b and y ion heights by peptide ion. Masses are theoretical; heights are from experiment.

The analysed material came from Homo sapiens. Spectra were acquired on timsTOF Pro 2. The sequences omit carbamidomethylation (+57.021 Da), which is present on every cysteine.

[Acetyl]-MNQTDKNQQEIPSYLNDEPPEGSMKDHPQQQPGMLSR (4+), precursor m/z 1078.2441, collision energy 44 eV
<peaks>
416.160  71.09 b(3)
571.293  79.98 y(10)^2+
630.270  67.77 b(10)^2+
760.329  56.69 b(6)
1002.431  57.76 b(8)
1011.978  85.55 y(18)^2+
1060.504  87.79 y(19)^2+
1125.026  93.31 y(20)^2+
1130.490  56.69 b(9)
1239.560  63.33 y(22)^2+
1259.532  72.22 b(10)
1296.103  100.00 y(23)^2+
1372.616  48.88 b(11)
1469.669  50.00 b(12)
1469.677  56.69 y(26)^2+
</peaks>

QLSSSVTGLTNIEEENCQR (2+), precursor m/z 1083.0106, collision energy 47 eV
<peaks>
416.214  51.37 b(4)
463.208  68.31 y(3)
503.246  19.13 b(5)
577.251  38.79 y(4)
602.314  59.57 b(6)
703.362  49.17 b(7)
706.294  40.43 y(5)
760.384  34.96 b(8)
835.336  62.30 y(6)
873.468  60.11 b(9)
964.379  69.92 y(7)
974.515  44.80 b(10)
1077.463  42.63 y(8)
1088.558  21.86 b(11)
1191.506  36.06 y(9)
1201.642  40.43 b(12)
1292.554  100.00 y(10)
1330.685  33.89 b(13)
1405.638  18.58 y(11)
1459.728  32.25 b(14)
1462.659  40.43 y(12)
1563.707  35.52 y(13)
</peaks>

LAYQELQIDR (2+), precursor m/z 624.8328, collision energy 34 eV
<peaks>
348.192  37.11 b(3)
403.230  45.46 y(3)
531.289  52.29 y(4)
605.293  65.92 b(5)
644.373  60.60 y(5)
718.377  55.32 b(6)
773.415  60.60 y(6)
846.436  38.65 b(7)
901.474  100.00 y(7)
1064.537  84.86 y(8)
1135.574  34.84 y(9)
</peaks>

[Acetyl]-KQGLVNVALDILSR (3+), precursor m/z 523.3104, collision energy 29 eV
<peaks>
262.151  54.98 y(2)
341.698  100.00 b(6)^2+
375.235  53.22 y(3)
394.237  39.18 y(7)^2+
443.771  92.97 y(8)^2+
568.345  31.01 b(5)
597.348  71.34 b(11)^2+
603.346  30.42 y(5)
606.869  5.26 y(11)^2+
682.388  61.43 b(6)
697.406  79.54 b(13)^2+
699.409  73.10 y(13)^2+
</peaks>

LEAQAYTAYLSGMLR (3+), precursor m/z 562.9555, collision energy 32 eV
<peaks>
476.265  80.62 y(4)
513.267  96.92 b(5)
563.297  98.97 y(5)
676.381  87.74 y(6)
777.378  69.38 b(7)
839.444  100.00 y(7)
1011.478  79.59 b(9)
1011.529  82.67 y(9)
</peaks>